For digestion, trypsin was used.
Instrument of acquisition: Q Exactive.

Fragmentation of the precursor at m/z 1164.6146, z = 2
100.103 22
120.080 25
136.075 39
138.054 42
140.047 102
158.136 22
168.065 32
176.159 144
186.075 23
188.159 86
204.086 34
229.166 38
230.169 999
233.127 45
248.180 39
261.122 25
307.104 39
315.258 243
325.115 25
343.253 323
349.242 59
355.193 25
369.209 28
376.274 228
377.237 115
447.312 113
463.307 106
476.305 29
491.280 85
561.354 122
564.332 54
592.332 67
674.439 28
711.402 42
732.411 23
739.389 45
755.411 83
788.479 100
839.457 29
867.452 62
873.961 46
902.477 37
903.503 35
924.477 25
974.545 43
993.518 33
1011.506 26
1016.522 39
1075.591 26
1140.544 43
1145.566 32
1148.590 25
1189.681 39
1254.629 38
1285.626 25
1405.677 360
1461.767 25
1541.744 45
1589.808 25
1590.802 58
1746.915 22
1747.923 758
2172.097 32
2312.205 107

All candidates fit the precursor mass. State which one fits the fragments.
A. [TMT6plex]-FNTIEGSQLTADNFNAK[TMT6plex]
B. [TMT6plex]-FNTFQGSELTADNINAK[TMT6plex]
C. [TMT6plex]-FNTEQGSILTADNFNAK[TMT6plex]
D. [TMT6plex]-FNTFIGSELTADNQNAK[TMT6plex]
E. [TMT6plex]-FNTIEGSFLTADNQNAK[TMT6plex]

Best fit: B
Matched b and y ion counts: 6 for A, 17 for B, 6 for C, 8 for D and 6 for E.

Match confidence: confident
Annotated peaks:
230.169  cleaved tag
376.274  y1
561.354  y3
377.237  b1
447.312  y2
788.479  y5
491.280  b2
592.332  b3
867.452  b5
349.242  a1
564.332  a3
739.389  b4
974.545  y7
1140.544  b8
711.402  a4
903.503  y6
839.457  a5
674.439  y4
1011.506  b7
1075.591  y8
1461.767  y12
120.080  imm F
924.477  b6